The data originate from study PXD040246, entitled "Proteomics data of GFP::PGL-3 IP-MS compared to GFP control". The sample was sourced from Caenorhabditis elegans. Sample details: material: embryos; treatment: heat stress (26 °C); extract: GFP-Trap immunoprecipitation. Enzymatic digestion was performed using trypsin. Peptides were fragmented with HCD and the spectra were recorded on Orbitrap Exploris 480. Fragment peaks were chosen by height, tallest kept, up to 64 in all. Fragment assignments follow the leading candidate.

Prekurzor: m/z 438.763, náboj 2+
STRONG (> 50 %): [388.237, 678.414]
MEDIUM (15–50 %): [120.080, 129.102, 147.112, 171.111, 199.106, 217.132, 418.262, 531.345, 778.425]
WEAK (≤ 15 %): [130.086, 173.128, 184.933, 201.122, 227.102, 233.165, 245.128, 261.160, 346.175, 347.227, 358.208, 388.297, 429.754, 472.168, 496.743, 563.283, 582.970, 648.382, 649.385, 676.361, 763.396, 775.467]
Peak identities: 120.08 Imm-F, 129.10 y(1)-H2O, 130.09 y(1)-NH3, 147.11 y(1), 171.11 a(2), 199.11 b(2), 201.12 y(4)-NH3++, 217.13 PF-CO internal, 233.17 FL-CO internal, 245.13 PF internal, 261.16 FL internal, 346.18 b(3), 347.23 y(3), 358.21 PFL internal, 388.24 y(7)++, 418.26 y(4), 429.75 p-H2O++, 531.35 y(5), 678.41 y(6), 775.47 y(7)
Rank 1: TPFLASLK
Chance of being right: 99%
Lower-ranked matches: none
Chemical formula: C42H69N9O11 | Intensity explained: 82% | Bond coverage: 6 of 7 | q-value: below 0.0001 | Source protein: P-granule-associated novel protein 1 (pan-1, Q9U3A0) | Location: 368-375 | Neutral mass: 875.511 Da